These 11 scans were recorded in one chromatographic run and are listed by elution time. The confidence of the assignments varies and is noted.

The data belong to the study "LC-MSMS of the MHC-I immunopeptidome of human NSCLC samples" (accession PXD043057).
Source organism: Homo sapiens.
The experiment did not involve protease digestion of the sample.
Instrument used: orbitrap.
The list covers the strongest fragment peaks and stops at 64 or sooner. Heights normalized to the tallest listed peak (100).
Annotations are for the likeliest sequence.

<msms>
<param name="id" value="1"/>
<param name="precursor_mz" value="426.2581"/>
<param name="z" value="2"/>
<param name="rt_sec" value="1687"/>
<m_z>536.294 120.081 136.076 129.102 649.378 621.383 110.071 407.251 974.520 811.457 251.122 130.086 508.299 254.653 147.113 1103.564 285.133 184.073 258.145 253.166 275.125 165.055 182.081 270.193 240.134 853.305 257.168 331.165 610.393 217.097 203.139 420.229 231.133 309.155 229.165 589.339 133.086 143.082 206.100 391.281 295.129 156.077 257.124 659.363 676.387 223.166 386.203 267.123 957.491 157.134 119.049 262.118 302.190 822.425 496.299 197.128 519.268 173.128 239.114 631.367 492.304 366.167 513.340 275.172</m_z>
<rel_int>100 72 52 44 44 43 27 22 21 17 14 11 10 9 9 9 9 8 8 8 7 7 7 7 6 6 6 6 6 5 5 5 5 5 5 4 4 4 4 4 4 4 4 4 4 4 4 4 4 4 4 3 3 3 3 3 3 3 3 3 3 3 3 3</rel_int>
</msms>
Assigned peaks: nothing assigned
Top candidate: unassigned

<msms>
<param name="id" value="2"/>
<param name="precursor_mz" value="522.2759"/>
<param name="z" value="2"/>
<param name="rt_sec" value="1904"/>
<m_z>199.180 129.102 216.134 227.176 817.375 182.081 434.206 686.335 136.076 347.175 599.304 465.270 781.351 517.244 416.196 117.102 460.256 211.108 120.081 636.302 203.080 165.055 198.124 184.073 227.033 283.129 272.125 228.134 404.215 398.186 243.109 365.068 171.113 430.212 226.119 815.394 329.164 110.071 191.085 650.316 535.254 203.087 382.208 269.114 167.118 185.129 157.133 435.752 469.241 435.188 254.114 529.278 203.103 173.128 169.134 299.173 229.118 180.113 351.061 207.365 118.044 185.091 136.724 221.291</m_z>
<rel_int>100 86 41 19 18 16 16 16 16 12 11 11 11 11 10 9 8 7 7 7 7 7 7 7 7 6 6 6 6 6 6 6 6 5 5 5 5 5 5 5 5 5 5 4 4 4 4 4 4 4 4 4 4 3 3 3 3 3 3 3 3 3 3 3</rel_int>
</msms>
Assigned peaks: y1 at 182.081; y2 at 283.129; y5 at 599.304; y6 at 686.335; y7 at 817.375; b2 at 227.176; a2 at 199.180; MSK-H2O internal at 329.164; MSK internal at 347.175; SKST internal at 404.215; MSKS internal at 434.206; IMSK internal at 460.256; imm Y at 136.076
Top candidate: IIMSKSTTY [95%]
Elemental formula: C46H78N10O15S | Calculated mass: 1042.5369 Da | Order not shown by the fragments: K5-T7

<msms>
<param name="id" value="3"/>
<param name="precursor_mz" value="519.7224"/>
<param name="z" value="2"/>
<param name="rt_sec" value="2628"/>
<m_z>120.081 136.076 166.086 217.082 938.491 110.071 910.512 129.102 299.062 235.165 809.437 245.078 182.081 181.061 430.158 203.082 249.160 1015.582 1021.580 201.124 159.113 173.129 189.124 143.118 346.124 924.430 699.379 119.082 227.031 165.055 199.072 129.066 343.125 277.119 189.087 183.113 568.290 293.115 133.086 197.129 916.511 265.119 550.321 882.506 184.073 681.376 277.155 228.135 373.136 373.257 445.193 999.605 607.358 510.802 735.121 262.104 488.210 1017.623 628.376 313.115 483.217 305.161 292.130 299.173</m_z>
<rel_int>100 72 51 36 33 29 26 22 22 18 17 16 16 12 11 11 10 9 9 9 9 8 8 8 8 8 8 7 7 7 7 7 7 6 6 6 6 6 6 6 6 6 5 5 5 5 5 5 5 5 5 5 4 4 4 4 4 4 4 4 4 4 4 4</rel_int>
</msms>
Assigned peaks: y1 at 166.086; b2 at 245.078; b3 at 373.136; b4 at 430.158; y2-H2O at 277.119; a2 at 217.082; QGL internal at 299.173; imm F at 120.081
Top candidate: DEQGLNSEF [55%]

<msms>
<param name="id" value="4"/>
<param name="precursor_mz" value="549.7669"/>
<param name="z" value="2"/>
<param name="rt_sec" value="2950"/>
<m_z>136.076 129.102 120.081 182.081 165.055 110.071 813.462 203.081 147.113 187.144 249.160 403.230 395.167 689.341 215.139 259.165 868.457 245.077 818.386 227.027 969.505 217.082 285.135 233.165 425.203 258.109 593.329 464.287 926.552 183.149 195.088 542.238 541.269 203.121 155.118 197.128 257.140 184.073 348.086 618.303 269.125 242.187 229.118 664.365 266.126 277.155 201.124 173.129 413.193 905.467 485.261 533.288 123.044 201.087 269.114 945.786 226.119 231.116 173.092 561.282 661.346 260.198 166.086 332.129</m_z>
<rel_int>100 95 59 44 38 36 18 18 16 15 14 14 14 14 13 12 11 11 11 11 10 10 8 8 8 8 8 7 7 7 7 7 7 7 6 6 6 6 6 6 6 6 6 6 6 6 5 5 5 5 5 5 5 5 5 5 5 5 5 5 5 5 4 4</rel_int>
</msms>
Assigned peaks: y1 at 182.081; b2 at 277.155; b4 at 561.282; b5 at 618.303; b6 at 689.341; b7 at 818.386; a2 at 249.160; a4 at 533.288; a6 at 661.346; GAE internal at 258.109; HGA internal at 266.126; HGAE internal at 395.167; FHGA internal at 413.193; imm H at 110.071; imm F at 120.081; imm Y at 136.076
Top candidate: YIFHGAEVY [95%]
Elemental formula: C54H71N11O14 | Calculated mass: 1097.5182 Da | Order not shown by the fragments: Y1-I2, F3-H4

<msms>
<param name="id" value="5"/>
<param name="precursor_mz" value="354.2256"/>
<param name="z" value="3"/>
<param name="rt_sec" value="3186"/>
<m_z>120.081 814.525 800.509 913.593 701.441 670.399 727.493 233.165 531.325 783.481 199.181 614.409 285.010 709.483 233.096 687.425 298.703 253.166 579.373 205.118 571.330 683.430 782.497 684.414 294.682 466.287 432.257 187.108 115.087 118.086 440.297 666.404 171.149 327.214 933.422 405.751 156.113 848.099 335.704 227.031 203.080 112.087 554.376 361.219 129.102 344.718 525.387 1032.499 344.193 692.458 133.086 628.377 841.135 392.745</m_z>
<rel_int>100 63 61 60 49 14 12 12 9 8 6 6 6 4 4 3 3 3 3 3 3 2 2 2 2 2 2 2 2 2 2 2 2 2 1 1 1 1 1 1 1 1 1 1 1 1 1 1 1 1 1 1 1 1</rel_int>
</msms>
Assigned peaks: y1 at 118.086; y2 at 205.118; y3 at 361.219; y5 at 531.325; y6 at 687.425; y7 at 800.509; y8 at 913.593; y2-H2O at 187.108; y3-NH3 at 344.193; y6-NH3 at 670.399; y6-NH3 2+ at 335.704; y7-H2O at 782.497; y7-NH3 at 783.481; b6-NH3 at 683.430; a2 at 233.165; IRG internal at 327.214; IIRG internal at 440.297; imm R-NH3 at 112.087; imm F at 120.081
Top candidate: FIIRGLRSV [99%]
Elemental formula: C49H85N15O11 | Calculated mass: 1059.6553 Da | Order not shown by the fragments: G5-L6

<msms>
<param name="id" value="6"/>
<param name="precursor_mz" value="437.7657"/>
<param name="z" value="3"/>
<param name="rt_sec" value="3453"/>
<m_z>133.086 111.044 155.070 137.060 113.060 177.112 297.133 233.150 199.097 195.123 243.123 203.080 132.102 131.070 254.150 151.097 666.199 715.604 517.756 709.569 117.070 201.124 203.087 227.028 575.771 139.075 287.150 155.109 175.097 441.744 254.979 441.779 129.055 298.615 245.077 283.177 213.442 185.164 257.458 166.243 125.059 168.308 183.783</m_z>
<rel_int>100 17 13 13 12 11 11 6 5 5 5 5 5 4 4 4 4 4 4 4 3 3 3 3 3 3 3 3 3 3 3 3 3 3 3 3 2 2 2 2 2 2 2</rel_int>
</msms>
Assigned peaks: nothing assigned
Top candidate: unidentified

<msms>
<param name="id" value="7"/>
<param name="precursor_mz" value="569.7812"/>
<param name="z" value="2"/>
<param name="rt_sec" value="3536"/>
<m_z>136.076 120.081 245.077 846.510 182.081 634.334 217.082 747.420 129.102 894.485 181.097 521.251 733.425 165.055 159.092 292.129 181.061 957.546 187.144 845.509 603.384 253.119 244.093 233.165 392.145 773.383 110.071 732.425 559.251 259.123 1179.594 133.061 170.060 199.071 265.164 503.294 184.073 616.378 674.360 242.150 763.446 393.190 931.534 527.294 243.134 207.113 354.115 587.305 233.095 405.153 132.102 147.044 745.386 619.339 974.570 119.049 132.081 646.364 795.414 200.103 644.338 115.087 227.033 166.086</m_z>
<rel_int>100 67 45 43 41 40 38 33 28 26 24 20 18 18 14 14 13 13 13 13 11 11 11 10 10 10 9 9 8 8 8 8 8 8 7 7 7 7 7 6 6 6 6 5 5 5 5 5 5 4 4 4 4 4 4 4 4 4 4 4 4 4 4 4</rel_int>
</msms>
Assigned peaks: y3 at 393.190; y4 at 521.251; y5 at 634.334; y6 at 747.420; y7 at 894.485; b2 at 245.077; b3 at 392.145; a2 at 217.082; imm F at 120.081
Top candidate: DEFLLQSRM [95%]
Elemental formula: C49H79N13O16S | Calculated mass: 1137.5488 Da | Order not shown by the fragments: D1-E2, S7-M9

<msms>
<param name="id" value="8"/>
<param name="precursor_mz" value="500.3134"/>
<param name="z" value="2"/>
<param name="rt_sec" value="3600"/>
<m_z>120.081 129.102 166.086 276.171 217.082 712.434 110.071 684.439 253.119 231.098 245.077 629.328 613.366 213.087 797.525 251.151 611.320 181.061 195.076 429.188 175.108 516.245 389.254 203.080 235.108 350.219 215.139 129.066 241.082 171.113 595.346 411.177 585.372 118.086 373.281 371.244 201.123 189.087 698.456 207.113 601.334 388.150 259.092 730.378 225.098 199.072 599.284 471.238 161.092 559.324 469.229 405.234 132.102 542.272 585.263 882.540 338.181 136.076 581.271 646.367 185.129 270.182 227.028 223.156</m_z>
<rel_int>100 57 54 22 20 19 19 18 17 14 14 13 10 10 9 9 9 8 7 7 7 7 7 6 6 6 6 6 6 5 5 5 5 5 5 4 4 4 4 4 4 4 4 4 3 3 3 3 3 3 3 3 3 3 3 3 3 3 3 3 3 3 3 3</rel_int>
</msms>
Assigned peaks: y1 at 118.086; y2 at 175.108; b2 at 215.139; b3 at 371.244; b5 at 613.366; b6 at 712.434; b8 at 882.540; y3-H2O at 270.182; a5 at 585.372; a6 at 684.439
Top candidate: TLREIVIGV [85%]
Elemental formula: C45H82N12O13 | Calculated mass: 998.6124 Da | Order not shown by the fragments: T1-L2, E4-I5

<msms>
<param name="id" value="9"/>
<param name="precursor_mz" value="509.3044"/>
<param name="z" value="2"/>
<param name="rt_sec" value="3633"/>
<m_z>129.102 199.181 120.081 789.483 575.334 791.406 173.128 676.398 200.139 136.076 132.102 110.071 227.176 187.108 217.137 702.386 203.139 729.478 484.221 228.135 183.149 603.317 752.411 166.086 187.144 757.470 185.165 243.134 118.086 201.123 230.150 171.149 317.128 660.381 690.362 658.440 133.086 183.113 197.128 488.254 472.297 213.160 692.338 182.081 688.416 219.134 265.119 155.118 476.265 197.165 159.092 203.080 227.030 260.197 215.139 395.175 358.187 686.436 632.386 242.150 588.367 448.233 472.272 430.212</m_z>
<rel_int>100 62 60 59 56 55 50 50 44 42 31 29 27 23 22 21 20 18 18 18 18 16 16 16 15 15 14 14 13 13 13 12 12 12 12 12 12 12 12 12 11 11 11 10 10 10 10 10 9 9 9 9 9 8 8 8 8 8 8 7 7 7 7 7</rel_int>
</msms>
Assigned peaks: nothing assigned
Top candidate: unknown

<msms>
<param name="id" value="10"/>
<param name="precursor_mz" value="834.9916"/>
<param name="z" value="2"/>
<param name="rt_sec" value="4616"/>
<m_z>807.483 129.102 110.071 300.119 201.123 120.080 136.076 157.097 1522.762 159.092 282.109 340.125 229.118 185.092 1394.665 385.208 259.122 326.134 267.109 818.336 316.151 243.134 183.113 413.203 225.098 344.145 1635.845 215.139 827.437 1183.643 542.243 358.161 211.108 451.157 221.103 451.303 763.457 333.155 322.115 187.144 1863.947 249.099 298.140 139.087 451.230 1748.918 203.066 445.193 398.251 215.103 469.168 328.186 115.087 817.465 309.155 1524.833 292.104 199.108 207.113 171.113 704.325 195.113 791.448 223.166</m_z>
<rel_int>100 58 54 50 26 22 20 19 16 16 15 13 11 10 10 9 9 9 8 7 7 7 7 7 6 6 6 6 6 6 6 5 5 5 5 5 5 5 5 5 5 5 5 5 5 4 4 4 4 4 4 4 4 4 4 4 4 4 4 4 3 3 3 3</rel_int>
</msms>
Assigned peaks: nothing assigned
Top candidate: unknown

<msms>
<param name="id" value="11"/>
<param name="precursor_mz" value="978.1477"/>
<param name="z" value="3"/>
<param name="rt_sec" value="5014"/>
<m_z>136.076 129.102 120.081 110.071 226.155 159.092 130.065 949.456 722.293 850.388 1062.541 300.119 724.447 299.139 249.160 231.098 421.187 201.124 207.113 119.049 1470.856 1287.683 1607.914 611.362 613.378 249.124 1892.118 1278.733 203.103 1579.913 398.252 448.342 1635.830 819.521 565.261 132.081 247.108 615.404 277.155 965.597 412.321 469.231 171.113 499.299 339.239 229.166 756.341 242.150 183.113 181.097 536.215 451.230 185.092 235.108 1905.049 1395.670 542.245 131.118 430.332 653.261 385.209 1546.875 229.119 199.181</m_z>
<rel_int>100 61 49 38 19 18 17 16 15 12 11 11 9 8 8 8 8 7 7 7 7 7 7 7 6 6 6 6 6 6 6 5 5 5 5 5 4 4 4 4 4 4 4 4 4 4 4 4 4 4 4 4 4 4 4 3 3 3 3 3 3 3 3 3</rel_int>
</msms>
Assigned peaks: nothing assigned
Top candidate: no peptide assigned